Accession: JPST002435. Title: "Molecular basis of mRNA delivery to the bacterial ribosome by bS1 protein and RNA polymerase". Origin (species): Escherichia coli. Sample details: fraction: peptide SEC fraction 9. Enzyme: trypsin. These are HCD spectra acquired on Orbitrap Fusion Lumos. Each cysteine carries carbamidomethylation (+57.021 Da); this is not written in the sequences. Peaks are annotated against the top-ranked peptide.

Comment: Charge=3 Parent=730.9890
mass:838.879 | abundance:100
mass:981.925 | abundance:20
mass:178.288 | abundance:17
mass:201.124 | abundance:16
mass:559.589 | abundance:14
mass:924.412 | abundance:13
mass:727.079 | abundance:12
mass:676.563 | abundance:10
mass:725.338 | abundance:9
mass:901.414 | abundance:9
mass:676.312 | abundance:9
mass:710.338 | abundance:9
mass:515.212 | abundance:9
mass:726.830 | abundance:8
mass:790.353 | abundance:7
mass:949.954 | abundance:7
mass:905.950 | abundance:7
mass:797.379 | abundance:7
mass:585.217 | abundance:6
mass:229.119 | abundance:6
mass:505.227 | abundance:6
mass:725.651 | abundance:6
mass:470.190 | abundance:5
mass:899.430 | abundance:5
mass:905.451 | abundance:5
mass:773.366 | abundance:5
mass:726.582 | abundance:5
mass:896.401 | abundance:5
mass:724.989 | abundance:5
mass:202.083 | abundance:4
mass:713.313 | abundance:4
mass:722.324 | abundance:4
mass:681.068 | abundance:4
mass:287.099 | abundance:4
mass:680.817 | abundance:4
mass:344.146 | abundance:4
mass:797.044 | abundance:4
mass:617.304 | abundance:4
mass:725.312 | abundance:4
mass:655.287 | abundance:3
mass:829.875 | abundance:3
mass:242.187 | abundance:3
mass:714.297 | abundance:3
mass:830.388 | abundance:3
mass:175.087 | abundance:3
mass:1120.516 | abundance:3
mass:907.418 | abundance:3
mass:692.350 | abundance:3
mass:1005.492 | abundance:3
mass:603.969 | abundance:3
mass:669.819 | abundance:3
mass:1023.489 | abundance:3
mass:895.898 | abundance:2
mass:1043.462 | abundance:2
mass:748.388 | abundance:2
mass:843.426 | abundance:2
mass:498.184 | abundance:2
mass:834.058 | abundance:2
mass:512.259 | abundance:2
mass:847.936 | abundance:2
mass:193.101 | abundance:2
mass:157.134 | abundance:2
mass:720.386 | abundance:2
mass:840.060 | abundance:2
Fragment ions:
y4: 512.259
y6 +HV: 748.388
y8 +EQ: 1005.492
y9 +D: 1120.516
y10^2+ +L: 617.304
y12^2+ +GE: 710.338
y13^2+ +C: 790.353
y14^2+ +P: 838.879
y15^2+ +N: 895.898
y16^2+ +G: 924.412
y17^2+ +D: 981.925
b2 +DL: 229.119
b3 +D: 344.146
b5 +GN: 515.212
y14-H2O^2+: 829.875
b5-NH3: 498.184
a2: 201.124
precursor-H2O^3+: 724.989
precursor-NH3^3+: 725.312
int DGN: 287.099
precursor-NH3^3+ 13C: 725.651
y15^2+ 13C: 896.401
Rank 1: DLDGNPCGELDEQHVEHAR
Confidence in the match: near certain
Modifications: only the fixed ones | Calculated monoisotopic mass: 2189.9396 Da | Error: +2.5 ppm | Species: Escherichia coli | Peptide ends: one end was not made by the enzyme | Order not fixed by the main ion series: D1-L2, G8-E9, E12-Q13, H14-V15, E16-R19